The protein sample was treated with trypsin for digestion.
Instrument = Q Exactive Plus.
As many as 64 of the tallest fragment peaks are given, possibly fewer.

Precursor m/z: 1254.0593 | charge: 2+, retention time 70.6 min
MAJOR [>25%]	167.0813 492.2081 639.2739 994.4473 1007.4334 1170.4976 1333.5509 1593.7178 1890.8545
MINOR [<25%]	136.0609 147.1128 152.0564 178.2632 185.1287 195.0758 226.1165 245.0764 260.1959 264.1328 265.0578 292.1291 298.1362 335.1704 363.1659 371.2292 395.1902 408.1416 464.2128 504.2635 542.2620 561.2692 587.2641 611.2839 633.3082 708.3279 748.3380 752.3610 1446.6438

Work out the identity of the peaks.
mz,ion
994.4473,y16++
1333.5509,y10
1170.4976,y9
1593.7178,y12
1007.4334,y8
1890.8545,y15
1446.6438,y11
633.3082,y5
504.2635,y4
748.3380,y6
260.1959,y2
542.2620,int PPAEF
185.1287,b2
245.0764,int DE
265.0578,int PS[+79.9663]
147.1128,y1
371.2292,y3-H2O
395.1902,int PPAE

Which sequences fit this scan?
ALAPS[+79.9663]PPAEFIYYC[+57.0215]VDEDELK, very strong, 99%

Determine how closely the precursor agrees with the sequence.
The deviation from the calculated m/z of 1254.0580 is +1.0 ppm.

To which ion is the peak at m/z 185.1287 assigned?
It is b2 at m/z 185.1287: the first 2 residues (AL), charge 1+.